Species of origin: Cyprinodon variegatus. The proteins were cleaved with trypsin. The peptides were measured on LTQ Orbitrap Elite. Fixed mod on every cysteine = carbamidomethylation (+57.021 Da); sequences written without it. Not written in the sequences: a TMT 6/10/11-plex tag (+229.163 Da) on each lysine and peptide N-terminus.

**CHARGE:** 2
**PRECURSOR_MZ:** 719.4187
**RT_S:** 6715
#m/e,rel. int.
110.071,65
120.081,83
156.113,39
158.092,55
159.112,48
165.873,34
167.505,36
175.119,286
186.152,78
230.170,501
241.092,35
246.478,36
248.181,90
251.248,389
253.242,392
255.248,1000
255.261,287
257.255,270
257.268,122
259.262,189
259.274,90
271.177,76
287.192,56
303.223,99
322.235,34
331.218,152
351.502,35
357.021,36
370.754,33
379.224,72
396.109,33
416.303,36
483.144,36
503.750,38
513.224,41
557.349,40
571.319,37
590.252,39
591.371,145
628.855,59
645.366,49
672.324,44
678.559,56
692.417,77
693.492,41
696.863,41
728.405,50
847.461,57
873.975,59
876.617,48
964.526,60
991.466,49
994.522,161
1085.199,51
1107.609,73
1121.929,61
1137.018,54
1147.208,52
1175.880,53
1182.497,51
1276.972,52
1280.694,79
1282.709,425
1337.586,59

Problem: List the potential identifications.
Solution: TIFTTGNSVLR
Conf.: very high

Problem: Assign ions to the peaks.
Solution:
175.12  y1 +R
645.37  y6
847.46  y8 +TT
994.52  y9 +F
1107.61  y10 +I
331.22  b1 +T
591.37  b3 +IF
692.42  b4 +T
964.53  b7 +TGN
158.09  y1-NH3
271.18  y2-NH3
571.32  y5-NH3
728.41  y7-H2O
303.22  a1
416.30  a2
120.08  immonium F
230.17  whole tag

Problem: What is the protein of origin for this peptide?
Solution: CTP synthase (glutamine hydrolyzing) (A0A3Q2D7C9), residues 20 to 30.

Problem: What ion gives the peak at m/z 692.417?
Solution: m/z 692.417 is due to b4, that is, the first 4 residues (TIFT), charge 1+.

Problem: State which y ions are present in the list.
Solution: y1, y6, y8, y9 and y10.